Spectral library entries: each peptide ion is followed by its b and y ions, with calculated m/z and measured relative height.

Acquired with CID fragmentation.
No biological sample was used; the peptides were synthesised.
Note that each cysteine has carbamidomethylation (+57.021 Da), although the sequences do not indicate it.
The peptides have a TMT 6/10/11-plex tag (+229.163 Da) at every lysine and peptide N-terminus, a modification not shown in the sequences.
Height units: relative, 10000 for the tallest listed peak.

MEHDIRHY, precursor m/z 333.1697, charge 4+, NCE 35
* 182.081 500 "y1"
* 280.809 200 "y6(3+)"
* 294.666 10000 "y4(2+)"
* 314.160 800 "b3(2+)"
* 319.140 100 "y2"
* 352.180 300 "y5(2+)"
* 361.211 200 "b1"
* 371.673 9902 "b4(2+)"
* 383.533 1801 "b7(3+)"
* 420.709 500 "y6(2+)"
* 490.253 400 "b2"
* 506.266 300 "b6(2+)"

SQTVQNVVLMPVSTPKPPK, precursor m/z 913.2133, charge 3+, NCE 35
* 317.202 196 "b1"
* 376.276 4902 "y1"
* 445.261 588 "b2"
* 473.328 1960 "y2"
* 512.850 4119 "y5(2+)"
* 546.308 1177 "b3"
* 563.373 1177 "y6(2+)"
* 570.381 4707 "y3"
* 606.889 1372 "y7(2+)"
* 645.377 3137 "b4"
* 656.424 392 "y8(2+)"
* 704.950 10000 "y9(2+)"
* 770.470 1765 "y10(2+)"
* 773.435 2157 "b5"
* 827.012 1765 "y11(2+)"
* 876.547 1177 "y12(2+)"
* 887.478 2942 "b6"
* 926.081 980 "y13(2+)"
* 927.639 588 "y4"
* 983.102 588 "y14(2+)"
* 986.547 3530 "b7"
* 1024.692 6274 "y5"
* 1047.131 784 "y15(2+)"
* 1084.629 4509 "b16(2+)"
* 1085.615 3921 "b8"
* 1096.666 392 "y16(2+)"
* 1125.740 2744 "y6"
* 1133.156 588 "b17(2+)"
* 1147.190 392 "y17(2+)"
* 1181.682 980 "b18(2+)"
* 1198.699 3921 "b9"
* 1211.219 392 "y18(2+)"
* 1212.772 1960 "y7"
* 1311.840 588 "y8"
* 1329.740 4509 "b10"
* 1408.893 5688 "y9"
* 1426.793 392 "b11"
* 1525.861 588 "b12"
* 1539.933 980 "y10"
* 1612.893 392 "b13"
* 1653.017 588 "y11"
* 1713.941 392 "b14"

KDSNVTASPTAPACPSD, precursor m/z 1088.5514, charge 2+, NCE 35
* 318.130 200 "y3"
* 478.160 1200 "y4"
* 587.428 700 "b1"
* 631.361 900 "b8(2+)"
* 646.250 6401 "y6"
* 679.888 100 "b9(2+)"
* 702.455 1801 "b2"
* 717.287 1500 "y7"
* 730.411 800 "b10(2+)"
* 765.930 4399 "b11(2+)"
* 789.487 200 "b3"
* 814.456 400 "b12(2+)"
* 849.975 2000 "b13(2+)"
* 903.530 500 "b4"
* 915.388 5698 "y9"
* 929.990 8398 "b14(2+)"
* 978.517 200 "b15(2+)"
* 1002.598 3601 "b5"
* 1022.033 1300 "b16(2+)"
* 1073.457 200 "y11"
* 1103.646 600 "b6"
* 1174.505 3301 "y12"
* 1261.715 6299 "b8"
* 1273.573 100 "y13"
* 1358.768 100 "b9"
* 1459.816 1600 "b10"
* 1474.648 300 "y15"
* 1530.853 10000 "b11"
* 1698.943 600 "b13"
* 1858.973 300 "b14"

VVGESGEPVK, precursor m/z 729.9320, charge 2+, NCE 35
* 329.239 3501 "b1"
* 376.276 3201 "y1"
* 428.307 2000 "b2"
* 475.344 300 "y2"
* 485.328 1100 "b3"
* 572.397 10000 "y3"
* 614.371 3301 "b4"
* 701.403 1801 "b5"
* 758.461 2100 "y5"
* 845.493 3501 "y6"
* 887.467 8501 "b7"
* 974.536 800 "y7"
* 984.520 600 "b8"
* 1031.557 3999 "y8"
* 1083.588 2500 "b9"
* 1130.625 5200 "y9"

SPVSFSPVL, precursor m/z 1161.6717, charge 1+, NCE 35
* 414.255 200 "b2"
* 513.323 1200 "b3"
* 600.355 2100 "b4"
* 649.356 200 "y6"
* 747.424 4700 "b5"
* 748.424 300 "y7"
* 834.456 10000 "b6"
* 845.477 2800 "y8"
* 931.509 2800 "b7"
* 1030.577 9399 "b8"

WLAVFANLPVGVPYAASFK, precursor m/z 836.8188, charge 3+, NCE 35
* 262.176 112 "y2(2+)"
* 376.276 3821 "y1"
* 416.250 337 "b1"
* 458.260 112 "y6(2+)"
* 506.787 4046 "y7(2+)"
* 523.344 1573 "y2"
* 529.334 225 "b2"
* 556.321 562 "y8(2+)"
* 584.832 674 "y9(2+)"
* 600.371 337 "b3"
* 610.376 1798 "y3"
* 634.366 449 "y10(2+)"
* 681.413 1685 "y4"
* 682.892 4046 "y11(2+)"
* 699.439 4605 "b4"
* 739.434 1685 "y12(2+)"
* 752.450 1685 "y5"
* 796.456 1685 "y13(2+)"
* 846.508 225 "b5"
* 905.509 225 "y15(2+)"
* 915.514 337 "y6"
* 917.545 674 "b6"
* 955.043 562 "y16(2+)"
* 990.561 449 "y17(2+)"
* 1012.567 10000 "y7"
* 1031.588 1461 "b7"
* 1047.104 225 "y18(2+)"
* 1111.635 562 "y8"
* 1144.672 6292 "b8"
* 1168.656 899 "y9"
* 1267.725 112 "y10"
* 1340.793 449 "b10"
* 1364.778 1685 "y11"
* 1397.814 225 "b11"
* 1496.883 2471 "b12"

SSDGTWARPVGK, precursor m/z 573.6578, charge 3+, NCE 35
* 315.213 400 "y4(2+)"
* 317.202 200 "b1"
* 376.276 300 "y1"
* 393.263 100 "y5(2+)"
* 404.234 100 "b2"
* 428.782 200 "y6(2+)"
* 433.297 1100 "y2"
* 519.261 4900 "b3"
* 532.366 900 "y3"
* 545.778 4500 "b8(2+)"
* 594.304 100 "b9(2+)"
* 600.856 10000 "y9(2+)"
* 629.418 4700 "y4"
* 658.370 300 "y10(2+)"
* 672.349 200 "b11(2+)"
* 677.330 900 "b5"
* 701.886 400 "y11(2+)"
* 863.410 600 "b6"
* 934.447 400 "b7"